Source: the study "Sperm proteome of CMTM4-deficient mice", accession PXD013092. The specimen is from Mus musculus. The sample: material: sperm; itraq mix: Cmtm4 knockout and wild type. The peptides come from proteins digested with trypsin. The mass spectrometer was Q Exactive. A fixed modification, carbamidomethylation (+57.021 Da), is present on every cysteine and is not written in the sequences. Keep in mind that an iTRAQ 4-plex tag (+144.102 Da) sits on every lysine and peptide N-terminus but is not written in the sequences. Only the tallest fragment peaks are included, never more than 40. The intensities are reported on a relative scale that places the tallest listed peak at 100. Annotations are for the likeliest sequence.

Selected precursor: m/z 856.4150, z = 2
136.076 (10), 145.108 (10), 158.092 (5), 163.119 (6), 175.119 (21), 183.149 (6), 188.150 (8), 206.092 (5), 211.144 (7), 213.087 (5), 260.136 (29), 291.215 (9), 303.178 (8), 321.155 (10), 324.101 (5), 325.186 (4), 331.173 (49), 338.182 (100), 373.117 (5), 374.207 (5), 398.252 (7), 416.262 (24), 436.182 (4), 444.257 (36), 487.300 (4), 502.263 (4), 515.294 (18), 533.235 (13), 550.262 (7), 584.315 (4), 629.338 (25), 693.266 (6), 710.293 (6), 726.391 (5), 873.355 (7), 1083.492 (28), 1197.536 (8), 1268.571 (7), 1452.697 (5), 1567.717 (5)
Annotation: 136.076: imm Y, 145.108: tag ion, 158.092: y1-NH3, 175.119: y1, 183.149: int. PL-CO, 211.144: int. PL, 213.087: int. PD, 260.136: b1, 303.178: a2, 321.155: y2-NH3, 324.101: int. YC, 325.186: int. NPL, 331.173: b2, 338.182: y2, 373.117: int. CPD, 374.207: int. PLY, 416.262: a3, 436.182: y3-NH3, 444.257: b3, 487.300: a4, 515.294: b4, 533.235: y4-NH3, 550.262: y4, 629.338: b5, 693.266: y5-NH3, 710.293: y5, 726.391: b6, 873.355: y6, 1083.492: y8, 1197.536: y9, 1268.571: y10, 1452.697: y12
Proposed sequence: N(deam)ALANPLYCPDYR (prob. 99%)
Modifications: deamidation on N1
Theoretical neutral mass: 1710.8157 Da
Error: -0.2 ppm
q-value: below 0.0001
From protein: Cytochrome b-c1 complex subunit 2, mitochondrial (Uqcrc2, Q9DB77)
Protein's organism: Mus musculus
Order not shown by the fragments: P10-D11